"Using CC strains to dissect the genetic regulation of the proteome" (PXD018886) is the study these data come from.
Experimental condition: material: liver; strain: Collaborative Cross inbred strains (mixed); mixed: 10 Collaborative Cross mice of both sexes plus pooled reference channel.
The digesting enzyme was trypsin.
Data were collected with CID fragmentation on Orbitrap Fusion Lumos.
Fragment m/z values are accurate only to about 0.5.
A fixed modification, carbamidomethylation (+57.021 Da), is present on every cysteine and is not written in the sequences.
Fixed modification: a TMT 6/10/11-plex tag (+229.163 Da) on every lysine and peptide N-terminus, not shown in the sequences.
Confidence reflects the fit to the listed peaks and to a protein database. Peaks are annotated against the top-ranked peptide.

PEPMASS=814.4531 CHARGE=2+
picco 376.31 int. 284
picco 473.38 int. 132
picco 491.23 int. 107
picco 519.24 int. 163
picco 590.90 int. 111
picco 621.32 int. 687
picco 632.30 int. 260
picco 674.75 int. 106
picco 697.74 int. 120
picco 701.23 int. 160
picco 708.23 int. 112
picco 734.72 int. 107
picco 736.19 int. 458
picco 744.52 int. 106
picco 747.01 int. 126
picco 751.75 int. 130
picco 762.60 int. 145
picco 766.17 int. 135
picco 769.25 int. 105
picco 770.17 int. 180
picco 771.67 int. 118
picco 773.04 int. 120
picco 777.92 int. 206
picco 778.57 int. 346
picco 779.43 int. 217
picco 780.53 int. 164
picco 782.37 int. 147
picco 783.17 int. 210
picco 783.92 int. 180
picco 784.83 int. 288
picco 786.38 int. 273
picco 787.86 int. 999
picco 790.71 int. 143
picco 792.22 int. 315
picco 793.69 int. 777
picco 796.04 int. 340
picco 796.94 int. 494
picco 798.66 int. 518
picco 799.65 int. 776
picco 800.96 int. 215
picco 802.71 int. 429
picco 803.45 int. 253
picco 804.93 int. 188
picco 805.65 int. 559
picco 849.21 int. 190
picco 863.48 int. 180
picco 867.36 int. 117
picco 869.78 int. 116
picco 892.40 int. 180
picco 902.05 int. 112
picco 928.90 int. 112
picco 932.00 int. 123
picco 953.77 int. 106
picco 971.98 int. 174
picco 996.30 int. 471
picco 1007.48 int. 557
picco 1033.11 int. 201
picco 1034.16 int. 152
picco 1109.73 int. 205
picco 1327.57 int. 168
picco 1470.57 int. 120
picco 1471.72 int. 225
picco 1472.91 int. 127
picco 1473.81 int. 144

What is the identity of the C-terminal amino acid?
The residue is lysine (K).

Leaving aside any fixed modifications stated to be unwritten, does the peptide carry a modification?
No, none.

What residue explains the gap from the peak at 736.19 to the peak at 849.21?
The gap amounts to 113.02; the matching residue is leucine or isoleucine (L/I) at residue mass 113.08.

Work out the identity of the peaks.
376.31 → y1
621.32 → y3
736.19 → y4
849.21 → y5
996.30 → y6
1109.73 → y7
1327.57 → y9
519.24 → b3
632.30 → b4
892.40 → b6
1007.48 → b7
491.23 → a3
805.65 → parent-18(2+)

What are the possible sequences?
ASMLFLDNMK [0.99]